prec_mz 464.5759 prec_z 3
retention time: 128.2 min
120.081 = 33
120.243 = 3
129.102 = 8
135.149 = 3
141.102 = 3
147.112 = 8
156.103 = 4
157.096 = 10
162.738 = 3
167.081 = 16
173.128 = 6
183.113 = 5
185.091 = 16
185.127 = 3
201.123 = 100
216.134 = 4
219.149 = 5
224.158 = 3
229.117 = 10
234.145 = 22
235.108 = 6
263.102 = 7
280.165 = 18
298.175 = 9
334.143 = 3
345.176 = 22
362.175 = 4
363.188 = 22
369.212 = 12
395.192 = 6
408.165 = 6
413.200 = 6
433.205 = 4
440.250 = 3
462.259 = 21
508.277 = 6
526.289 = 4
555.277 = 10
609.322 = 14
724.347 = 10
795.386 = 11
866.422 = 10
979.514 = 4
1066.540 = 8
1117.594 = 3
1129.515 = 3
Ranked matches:
- DLPSLAADFVESK	firm, 99%
PTMs: none; Monoisotopic mass: 1390.6980 Da; Precursor mass error: +5.6 ppm; Explained intensity: 85%; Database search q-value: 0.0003; Protein: Albumin (ALB, P02768); Residues: 325-337; Observed mass: 1390.706 Da; Cleavage: one end was not made by the enzyme
Annotated peaks: y1 +K 147.112 | y2 +S 234.145 | y3 +E 363.188 | y4 +V 462.259 | y5 +F 609.322 | y6 +D 724.347 | y7 +A 795.386 | y8 +A 866.422 | y9 +L 979.514 | y10 +S 1066.540 | b2 +DL 229.117 | b4 +PS 413.200 | b5 +L 526.289 | y1-H2O 129.102 | y2-H2O 216.134 | y3-H2O 345.176 | b4-H2O 395.192 | b5-H2O 508.277 | a2 201.123 | a3 298.175 | internal PS-CO 157.096 | internal PS-H2O 167.081 | internal PS 185.091 | internal LA 185.127 | internal DF-CO 235.108 | internal DF 263.102 | internal PSLA 369.212 | internal ADFV 433.205 | internal PSLAA 440.250 | internal PSLAAD 555.277 | immonium F 120.081

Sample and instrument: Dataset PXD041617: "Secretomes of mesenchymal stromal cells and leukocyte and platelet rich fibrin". The sample is from Homo sapiens. Recorded for this sample: material: L-PRF conditioned medium; extract: conditioned medium, 3 kDa ultrafiltration. Protease for the digest: trypsin. MS2 spectra: HCD, acquired on LTQ Orbitrap Elite.